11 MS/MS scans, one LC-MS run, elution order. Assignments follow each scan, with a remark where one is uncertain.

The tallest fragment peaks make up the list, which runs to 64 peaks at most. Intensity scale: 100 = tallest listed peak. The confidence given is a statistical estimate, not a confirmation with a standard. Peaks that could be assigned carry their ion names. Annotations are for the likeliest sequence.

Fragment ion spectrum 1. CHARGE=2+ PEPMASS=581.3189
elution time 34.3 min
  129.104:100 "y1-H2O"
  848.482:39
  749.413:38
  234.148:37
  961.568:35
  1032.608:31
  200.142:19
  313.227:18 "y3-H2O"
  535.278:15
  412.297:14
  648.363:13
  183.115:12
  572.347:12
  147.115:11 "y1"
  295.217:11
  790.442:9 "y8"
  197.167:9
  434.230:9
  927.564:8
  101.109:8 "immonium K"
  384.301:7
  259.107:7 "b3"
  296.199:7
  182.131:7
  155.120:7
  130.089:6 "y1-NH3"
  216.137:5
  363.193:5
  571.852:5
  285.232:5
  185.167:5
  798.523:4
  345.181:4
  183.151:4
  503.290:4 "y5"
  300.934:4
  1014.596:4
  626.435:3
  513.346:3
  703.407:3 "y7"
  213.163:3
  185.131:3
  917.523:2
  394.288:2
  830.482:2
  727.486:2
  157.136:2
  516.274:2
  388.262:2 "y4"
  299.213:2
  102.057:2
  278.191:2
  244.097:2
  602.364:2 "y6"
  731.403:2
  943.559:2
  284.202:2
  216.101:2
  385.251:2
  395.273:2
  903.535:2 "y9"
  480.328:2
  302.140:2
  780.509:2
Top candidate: SGNLSTVN[Deamidated]GAIK, probability 0.80

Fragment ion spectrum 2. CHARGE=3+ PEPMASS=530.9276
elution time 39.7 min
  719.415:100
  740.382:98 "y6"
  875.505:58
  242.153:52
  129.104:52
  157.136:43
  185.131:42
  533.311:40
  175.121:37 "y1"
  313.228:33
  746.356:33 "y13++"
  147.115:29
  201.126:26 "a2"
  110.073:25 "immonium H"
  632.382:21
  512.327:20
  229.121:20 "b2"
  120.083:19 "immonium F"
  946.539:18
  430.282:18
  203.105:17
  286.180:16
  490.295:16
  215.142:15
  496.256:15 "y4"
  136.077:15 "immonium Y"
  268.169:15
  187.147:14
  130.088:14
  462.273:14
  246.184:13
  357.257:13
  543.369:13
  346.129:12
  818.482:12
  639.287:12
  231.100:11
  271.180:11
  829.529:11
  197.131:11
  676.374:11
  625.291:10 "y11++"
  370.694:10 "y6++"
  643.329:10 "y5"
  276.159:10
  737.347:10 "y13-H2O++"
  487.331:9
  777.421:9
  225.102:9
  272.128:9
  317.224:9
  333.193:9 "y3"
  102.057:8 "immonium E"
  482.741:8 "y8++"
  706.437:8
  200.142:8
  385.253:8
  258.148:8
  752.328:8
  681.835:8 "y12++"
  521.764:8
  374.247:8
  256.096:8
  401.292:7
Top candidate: VEITSD[Dehydrated]SHPFYTGR, probability 0.30; alternatively VEIT[Dehydrated]SDSHPFYTGR, probability 0.30; alternatively VEITS[Dehydrated]DSHPFYTGR, probability 0.25

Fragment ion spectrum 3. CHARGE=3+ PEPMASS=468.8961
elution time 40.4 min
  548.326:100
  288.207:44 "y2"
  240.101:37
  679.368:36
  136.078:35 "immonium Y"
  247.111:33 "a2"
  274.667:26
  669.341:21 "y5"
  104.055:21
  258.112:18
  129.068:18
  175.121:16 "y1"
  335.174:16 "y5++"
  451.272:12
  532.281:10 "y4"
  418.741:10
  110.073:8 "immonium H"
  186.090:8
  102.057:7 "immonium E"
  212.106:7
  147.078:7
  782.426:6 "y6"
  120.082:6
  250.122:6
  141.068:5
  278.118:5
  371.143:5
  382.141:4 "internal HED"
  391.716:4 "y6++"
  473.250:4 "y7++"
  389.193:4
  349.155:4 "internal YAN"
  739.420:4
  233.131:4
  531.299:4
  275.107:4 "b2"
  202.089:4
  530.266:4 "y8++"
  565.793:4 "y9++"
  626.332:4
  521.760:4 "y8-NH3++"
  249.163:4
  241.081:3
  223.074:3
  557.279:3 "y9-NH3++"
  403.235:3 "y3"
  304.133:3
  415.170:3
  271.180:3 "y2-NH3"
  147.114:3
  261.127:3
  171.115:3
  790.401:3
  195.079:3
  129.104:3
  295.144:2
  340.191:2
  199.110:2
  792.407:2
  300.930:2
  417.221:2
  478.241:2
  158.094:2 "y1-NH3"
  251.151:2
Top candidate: [Glu->pyro-Glu]-EYANYLHEDLR, probability 0.70

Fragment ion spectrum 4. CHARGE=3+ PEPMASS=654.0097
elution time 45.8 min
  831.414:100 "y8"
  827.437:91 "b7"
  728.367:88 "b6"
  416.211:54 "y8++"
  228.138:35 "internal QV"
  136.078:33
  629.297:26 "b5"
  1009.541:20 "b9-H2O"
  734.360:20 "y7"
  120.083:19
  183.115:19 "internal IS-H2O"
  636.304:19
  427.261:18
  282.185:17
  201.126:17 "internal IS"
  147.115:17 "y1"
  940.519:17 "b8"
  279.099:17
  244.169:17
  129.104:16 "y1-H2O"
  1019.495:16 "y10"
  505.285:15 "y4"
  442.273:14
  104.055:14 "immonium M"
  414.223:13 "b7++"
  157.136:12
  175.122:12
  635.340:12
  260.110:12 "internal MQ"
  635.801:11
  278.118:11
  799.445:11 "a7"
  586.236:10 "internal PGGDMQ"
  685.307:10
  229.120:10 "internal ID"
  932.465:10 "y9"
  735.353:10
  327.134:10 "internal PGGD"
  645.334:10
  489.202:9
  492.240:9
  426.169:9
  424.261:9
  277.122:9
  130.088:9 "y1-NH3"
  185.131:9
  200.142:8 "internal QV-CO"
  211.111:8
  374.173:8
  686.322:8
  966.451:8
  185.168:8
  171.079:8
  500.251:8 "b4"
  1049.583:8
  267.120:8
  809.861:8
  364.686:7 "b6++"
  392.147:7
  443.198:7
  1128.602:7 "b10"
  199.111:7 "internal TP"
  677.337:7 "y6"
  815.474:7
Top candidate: RIDDEVVISTPGGDMQVK selected as M+1, probability 0.99
Modified residues: none
Share of listed intensity explained: 64%
Bond coverage: 11 of 17
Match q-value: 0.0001
Source protein: Transcription elongation factor GreA (greA, A0A2R8A0Z4)

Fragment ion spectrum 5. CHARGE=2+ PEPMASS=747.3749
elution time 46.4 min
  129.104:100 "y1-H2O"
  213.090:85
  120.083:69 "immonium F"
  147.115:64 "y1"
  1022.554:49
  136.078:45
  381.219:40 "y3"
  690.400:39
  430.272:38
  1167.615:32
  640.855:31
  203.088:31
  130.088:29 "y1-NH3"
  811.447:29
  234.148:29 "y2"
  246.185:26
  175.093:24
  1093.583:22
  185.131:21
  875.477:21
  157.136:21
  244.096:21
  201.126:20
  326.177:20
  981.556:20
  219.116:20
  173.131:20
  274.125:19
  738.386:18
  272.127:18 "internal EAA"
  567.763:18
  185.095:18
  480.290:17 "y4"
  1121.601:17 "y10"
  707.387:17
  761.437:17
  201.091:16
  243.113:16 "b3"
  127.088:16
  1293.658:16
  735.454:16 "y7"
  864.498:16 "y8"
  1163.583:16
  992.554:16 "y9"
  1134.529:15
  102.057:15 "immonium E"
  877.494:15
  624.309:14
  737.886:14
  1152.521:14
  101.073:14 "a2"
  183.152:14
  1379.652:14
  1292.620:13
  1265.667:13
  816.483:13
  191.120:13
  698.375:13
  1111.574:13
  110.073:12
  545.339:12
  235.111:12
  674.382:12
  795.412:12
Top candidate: GANEEQEAALVFSK selected as M+1, probability 0.55; alternatively GAN[Deamidated]EEQEAALVFSK, probability 0.40

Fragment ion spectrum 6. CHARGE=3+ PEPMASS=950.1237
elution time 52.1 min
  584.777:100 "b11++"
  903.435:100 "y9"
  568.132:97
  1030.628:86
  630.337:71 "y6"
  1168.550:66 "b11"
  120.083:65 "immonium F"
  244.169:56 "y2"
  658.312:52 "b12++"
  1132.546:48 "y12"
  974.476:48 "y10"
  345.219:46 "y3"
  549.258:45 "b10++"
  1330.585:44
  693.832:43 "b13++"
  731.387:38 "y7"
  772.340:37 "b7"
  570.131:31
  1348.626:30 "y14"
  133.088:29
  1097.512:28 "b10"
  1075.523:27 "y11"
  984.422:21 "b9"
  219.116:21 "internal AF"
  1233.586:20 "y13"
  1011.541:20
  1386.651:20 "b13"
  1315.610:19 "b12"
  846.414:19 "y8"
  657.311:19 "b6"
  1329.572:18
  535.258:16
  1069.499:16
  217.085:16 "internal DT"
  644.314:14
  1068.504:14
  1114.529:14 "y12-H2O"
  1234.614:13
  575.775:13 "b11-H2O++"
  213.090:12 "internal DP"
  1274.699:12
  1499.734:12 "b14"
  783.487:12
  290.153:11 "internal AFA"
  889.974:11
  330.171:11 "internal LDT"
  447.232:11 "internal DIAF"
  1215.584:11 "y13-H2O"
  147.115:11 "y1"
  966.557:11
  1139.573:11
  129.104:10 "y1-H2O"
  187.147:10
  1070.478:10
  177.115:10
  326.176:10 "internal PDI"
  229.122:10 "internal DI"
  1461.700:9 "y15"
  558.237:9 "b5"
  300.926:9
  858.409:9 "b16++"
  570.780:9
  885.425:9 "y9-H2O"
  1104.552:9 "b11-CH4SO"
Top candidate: TATHM[Oxidation]VDPDIAFALDTGTAGDTPGMTPK selected as M+1, probability 0.95
Modified residues: oxidation on M5
Share of listed intensity explained: 71%
Bond coverage: 20 of 27
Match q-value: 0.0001
Source protein: M42 family metallopeptidase (MX635_07650, A0AAW8RF50)

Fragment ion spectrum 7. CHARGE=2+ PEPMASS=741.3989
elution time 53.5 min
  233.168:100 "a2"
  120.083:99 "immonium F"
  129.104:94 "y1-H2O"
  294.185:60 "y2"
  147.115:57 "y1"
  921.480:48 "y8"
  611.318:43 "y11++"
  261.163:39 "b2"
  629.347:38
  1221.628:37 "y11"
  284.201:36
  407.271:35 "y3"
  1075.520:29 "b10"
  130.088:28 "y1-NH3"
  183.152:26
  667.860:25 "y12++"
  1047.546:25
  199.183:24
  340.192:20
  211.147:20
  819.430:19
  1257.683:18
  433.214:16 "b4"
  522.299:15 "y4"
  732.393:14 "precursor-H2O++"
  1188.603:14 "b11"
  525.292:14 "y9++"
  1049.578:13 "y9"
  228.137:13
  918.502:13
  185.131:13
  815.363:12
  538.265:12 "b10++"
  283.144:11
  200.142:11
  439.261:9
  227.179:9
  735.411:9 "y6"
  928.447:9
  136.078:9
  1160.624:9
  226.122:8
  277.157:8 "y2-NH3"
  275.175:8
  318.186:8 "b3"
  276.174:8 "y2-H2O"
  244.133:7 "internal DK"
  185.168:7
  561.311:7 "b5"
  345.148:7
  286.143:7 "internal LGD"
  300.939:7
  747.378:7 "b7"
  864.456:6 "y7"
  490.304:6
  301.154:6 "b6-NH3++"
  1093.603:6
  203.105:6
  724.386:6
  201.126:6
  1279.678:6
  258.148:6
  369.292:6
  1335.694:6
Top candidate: FLGDKGENVDLFK, probability 0.99
Modified residues: none
Precursor error: +18.2 ppm
Share of listed intensity explained: 67%
Bond coverage: 11 of 12
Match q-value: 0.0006

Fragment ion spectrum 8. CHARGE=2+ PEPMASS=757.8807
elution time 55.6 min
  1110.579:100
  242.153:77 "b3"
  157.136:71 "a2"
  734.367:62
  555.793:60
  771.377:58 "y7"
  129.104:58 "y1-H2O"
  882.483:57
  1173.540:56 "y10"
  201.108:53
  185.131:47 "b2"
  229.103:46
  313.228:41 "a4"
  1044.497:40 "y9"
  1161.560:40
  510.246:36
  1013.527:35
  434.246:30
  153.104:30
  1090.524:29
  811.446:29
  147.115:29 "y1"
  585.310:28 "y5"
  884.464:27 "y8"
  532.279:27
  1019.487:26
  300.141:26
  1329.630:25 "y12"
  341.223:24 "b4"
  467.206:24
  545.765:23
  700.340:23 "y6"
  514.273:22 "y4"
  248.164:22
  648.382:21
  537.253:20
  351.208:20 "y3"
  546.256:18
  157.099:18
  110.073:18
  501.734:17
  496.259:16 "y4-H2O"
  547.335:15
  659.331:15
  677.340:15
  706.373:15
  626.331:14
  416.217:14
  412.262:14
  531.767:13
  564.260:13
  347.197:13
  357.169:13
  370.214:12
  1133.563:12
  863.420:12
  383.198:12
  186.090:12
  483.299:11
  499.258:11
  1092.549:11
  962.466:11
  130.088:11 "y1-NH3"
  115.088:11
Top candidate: ALGVEC[Carbamidomethyl]IADAYGFK selected as M+1, probability 0.99
Modified residues: carbamidomethylation on C6
Share of listed intensity explained: 37%
Bond coverage: 11 of 13
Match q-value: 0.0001

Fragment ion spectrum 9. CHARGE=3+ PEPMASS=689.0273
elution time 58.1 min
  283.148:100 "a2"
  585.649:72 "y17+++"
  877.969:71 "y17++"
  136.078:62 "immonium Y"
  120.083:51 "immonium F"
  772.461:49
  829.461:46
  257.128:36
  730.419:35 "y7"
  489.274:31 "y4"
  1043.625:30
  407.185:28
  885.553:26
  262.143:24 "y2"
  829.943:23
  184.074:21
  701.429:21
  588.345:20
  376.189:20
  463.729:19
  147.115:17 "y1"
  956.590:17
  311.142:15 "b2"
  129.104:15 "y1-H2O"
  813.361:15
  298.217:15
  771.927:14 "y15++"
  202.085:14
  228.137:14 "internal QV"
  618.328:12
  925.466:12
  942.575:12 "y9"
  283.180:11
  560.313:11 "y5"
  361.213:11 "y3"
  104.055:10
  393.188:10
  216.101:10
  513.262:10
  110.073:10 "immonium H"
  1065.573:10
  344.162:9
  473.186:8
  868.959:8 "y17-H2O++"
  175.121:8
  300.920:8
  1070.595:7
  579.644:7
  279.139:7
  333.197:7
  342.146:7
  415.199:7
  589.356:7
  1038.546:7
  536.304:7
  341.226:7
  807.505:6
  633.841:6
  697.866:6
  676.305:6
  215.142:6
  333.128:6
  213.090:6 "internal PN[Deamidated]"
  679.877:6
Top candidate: FYPN[Deamidated]GTFASHLVGLAQVDK, probability 0.90
Modified residues: deamidation on N4
Precursor error: +13.8 ppm
Share of listed intensity explained: 48%
Bond coverage: 9 of 18

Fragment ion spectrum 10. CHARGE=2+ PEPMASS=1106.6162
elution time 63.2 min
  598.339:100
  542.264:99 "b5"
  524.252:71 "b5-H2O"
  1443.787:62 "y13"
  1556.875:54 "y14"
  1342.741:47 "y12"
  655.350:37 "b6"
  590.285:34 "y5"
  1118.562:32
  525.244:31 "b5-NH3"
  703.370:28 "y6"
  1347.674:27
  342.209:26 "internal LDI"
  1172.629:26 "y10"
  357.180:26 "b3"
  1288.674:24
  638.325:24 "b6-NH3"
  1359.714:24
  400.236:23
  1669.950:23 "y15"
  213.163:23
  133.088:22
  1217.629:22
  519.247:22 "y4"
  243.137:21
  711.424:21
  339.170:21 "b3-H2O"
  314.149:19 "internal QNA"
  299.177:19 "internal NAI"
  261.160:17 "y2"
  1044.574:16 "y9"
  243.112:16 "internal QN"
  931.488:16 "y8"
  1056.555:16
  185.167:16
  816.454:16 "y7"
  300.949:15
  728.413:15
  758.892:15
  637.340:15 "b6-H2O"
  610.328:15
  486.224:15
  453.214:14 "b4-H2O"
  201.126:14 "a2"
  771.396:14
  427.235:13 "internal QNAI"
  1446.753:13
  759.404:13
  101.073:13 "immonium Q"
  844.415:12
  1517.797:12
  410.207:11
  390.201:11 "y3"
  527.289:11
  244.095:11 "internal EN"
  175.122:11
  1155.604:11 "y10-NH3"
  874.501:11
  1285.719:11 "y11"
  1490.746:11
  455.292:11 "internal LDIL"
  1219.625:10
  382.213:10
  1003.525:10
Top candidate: EVQNAIITGIQLDILAEENK selected as M+1, probability 0.99
Modified residues: none
Share of listed intensity explained: 59%
Bond coverage: 15 of 19
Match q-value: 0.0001

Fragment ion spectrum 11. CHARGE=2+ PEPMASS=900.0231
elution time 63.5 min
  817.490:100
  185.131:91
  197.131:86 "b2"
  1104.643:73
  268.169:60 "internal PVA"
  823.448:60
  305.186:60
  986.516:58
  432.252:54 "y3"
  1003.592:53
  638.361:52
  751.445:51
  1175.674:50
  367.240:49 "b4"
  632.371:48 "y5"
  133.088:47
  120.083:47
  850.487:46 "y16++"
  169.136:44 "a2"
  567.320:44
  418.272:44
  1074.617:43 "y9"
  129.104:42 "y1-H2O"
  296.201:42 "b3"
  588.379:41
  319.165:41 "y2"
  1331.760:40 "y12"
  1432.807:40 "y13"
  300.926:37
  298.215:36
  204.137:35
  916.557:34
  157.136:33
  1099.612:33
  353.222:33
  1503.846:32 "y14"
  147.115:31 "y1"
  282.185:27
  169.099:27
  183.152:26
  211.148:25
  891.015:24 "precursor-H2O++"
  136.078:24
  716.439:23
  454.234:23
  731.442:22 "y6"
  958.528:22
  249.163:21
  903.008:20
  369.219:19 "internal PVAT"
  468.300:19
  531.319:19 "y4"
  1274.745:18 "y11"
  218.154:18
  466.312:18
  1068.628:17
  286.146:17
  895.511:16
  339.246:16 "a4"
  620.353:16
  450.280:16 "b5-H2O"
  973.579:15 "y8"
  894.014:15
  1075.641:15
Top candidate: VPVATGSLTELVTVLD[Carbamidomethyl]K, probability 0.65; alternatively VPVATGSLTELVTVLDK[Carbamidomethyl], probability 0.10

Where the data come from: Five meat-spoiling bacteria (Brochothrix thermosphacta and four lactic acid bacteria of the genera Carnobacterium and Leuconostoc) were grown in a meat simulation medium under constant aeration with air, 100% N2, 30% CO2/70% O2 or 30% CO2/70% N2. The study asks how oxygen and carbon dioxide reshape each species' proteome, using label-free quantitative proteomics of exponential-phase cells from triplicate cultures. Conditions of this sample: material: bacterial cells; medium: meat simulation medium; time: exponential growth phase. The enzyme used for digestion was trypsin. Fragment spectra were generated by HCD and measured on Q Exactive HF-X.